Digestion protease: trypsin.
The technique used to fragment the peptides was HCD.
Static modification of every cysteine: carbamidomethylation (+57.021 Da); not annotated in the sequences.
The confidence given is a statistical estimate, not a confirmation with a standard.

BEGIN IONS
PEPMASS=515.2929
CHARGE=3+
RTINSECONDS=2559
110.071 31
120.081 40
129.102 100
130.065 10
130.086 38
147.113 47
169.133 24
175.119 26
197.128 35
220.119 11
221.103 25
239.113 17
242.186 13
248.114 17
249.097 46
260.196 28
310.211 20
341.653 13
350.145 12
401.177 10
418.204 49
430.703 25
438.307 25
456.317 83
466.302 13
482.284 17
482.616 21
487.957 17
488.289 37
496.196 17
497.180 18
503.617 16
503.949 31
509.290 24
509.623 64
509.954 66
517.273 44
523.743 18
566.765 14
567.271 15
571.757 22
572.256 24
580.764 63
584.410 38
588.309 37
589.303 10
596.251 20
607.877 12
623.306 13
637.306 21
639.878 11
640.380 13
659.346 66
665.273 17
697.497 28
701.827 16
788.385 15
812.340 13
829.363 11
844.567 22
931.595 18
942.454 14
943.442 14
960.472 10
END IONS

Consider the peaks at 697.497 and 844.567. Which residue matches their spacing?
Measured gap 147.070 versus residue mass 147.068: a match to phenylalanine (F).

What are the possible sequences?
QHTM(+15.99)VSFLKPVLK
Match confidence: high

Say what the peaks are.
ion	m/z
y1	147.113
y2	260.196
y4	456.317
y5	584.410
y6	697.497
y7	844.567
y8	931.595
y8(2+)	466.302
y11(2+)	639.878
y1-H2O	129.102
y1-NH3	130.086
y2-H2O	242.186
y4-H2O	438.307
y11-CH4SO(2+)	607.877
b2-H2O	248.114
b2-NH3	249.097
b3-NH3	350.145
b4-H2O	496.196
b4-NH3	497.180
b5-NH3	596.251
b6-H2O(2+)	341.653
b7-H2O	829.363
b8-H2O	942.454
b8-NH3	943.442
p-H2O(3+)	509.290
p-NH3(3+)	509.623
int(PVL)	310.211
imm. H	110.071
imm. F	120.081
p-NH3(3+) M+1	509.954
y11(2+) M+1	640.380

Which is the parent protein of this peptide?
Gamma-tubulin complex component 5 (TUBGCP5, Q96RT8), residues 545 to 557.